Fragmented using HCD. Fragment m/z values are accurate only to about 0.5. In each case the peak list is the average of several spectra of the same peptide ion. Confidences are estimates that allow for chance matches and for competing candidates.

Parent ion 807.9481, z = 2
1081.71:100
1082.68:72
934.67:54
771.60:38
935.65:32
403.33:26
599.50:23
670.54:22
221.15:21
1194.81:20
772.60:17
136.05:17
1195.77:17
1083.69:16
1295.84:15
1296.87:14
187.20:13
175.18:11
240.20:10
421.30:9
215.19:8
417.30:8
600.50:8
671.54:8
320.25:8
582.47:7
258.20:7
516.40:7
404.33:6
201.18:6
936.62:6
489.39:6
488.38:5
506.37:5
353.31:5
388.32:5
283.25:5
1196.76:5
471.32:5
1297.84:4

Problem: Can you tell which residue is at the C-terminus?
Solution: R, that is, arginine.

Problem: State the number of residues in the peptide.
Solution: Number of residues: 14.

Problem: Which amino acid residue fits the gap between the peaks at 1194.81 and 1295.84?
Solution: Delta = 101.03; match: threonine (T) (residue mass 101.05).

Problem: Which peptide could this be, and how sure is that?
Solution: YGVTIFYTAPTLIR - 99%

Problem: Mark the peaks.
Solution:
- y1, 175.18
- b2, 221.15
- b3, 320.25
- b4-H2O, 403.33
- b4-H2O M+1, 404.33
- b4, 421.30
- a5, 506.37
- b5-H2O, 516.40
- y5-NH3, 582.47
- y5, 599.50
- y5 M+1, 600.50
- y6, 670.54
- y6 M+1, 671.54
- y7, 771.60
- y7 M+1, 772.60
- y8, 934.67
- y8 M+1, 935.65
- y9, 1081.71
- y9 M+1, 1082.68
- y10, 1194.81
- y10 M+1, 1195.77
- y11, 1295.84
- y11 M+1, 1296.87

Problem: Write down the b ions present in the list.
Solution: b2, b3 and b4.

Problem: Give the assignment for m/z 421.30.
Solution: m/z 421.30 represents b4, namely the first 4 residues (YGVT), charge 1+.

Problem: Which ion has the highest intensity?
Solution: You are looking at y9 at m/z 1081.71, which corresponds to the last 9 residues (FYTAPTLIR), charge 1+.